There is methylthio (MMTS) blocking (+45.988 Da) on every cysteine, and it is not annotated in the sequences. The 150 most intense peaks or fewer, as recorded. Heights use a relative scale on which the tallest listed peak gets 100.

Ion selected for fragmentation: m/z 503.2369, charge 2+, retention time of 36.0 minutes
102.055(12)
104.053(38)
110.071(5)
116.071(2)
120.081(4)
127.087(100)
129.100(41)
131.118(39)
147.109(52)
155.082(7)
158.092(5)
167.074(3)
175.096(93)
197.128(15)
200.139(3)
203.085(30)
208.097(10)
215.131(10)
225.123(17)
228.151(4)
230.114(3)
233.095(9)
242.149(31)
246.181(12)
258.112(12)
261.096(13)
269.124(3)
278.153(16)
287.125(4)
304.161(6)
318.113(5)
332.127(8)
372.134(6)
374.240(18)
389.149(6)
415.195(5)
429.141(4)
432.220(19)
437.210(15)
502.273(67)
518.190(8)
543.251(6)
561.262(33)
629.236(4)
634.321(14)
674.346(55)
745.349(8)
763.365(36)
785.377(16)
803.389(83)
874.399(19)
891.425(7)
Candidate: AMELEQER (high, 99%)
PTMs: none | Chemical formula: C40H68N12O16S | Calculated mass: 1004.4597 Da | Mass error: -0.4 ppm | Cleavages seen: 5 of 7 | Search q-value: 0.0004 | Taxon: Gallus gallus | Measured neutral mass: 1004.459 Da
Fragment annotation: y2 (304.16), y3 (432.22), y4 (561.26), y5 (674.35), y6 (803.39), b2 (203.09), b3 (332.13), y1-NH3 (158.09), y3-NH3 (415.20), y4-H2O (543.25), y6-H2O (785.38), Imm-E (102.06), Imm-M (104.05)

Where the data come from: The sample was prepared from Gallus gallus. Sample details: strain: specific-pathogen-free White Leghorn; material: spleen; time: 4 days post-infection. Digested with trypsin. Mass spectrometer used: Q Exactive.